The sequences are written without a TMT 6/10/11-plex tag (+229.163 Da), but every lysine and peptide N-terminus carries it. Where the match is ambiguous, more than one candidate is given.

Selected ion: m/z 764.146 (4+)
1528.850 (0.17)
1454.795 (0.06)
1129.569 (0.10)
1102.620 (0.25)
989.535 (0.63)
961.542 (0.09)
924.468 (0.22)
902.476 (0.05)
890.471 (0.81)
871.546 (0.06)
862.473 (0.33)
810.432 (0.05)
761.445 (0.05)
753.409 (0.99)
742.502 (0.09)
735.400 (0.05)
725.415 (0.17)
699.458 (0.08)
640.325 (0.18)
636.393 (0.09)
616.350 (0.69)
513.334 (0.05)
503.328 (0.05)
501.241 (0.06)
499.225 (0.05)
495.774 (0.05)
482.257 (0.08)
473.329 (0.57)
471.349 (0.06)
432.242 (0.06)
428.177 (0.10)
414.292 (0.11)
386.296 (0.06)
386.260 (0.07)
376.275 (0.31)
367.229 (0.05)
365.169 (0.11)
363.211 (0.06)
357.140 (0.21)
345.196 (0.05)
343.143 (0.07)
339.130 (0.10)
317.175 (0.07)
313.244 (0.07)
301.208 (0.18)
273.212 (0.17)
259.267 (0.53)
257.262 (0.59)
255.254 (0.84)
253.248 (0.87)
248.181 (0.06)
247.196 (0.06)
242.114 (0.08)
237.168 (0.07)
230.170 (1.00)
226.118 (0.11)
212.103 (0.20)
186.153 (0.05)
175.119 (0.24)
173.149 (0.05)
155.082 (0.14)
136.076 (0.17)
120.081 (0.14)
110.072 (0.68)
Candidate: HDSAIGNFGIPQYGGSM[Oxidation]AGNVVYPK - 0.90
Mods: oxidation on M17
Theoretical neutral mass: 3052.5482 Da
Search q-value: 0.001
Observed mass: 3052.555 Da
Peak annotations: 230.170 is tag ion, 753.409 is b5, 110.072 is immonium H, 473.329 is y2, 376.275 is y1, 924.468 is b7, 640.325 is b4, 725.415 is a5, 136.076 is immonium Y, 120.081 is immonium F, 636.393 is y3, 482.257 is b2, 237.168 is y2^2, 810.432 is b6, 367.229 is b1, 735.400 is b5-H2O

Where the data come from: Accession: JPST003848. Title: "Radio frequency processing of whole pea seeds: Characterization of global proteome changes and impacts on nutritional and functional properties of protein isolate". This sample is of Lathyrus oleraceus subsp. oleraceus origin. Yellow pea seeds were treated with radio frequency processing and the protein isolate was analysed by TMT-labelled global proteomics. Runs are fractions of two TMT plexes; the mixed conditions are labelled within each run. Experimental condition: material: seed protein isolate. The peptides come from proteins digested with trypsin. Mass spectrometer used: Q Exactive.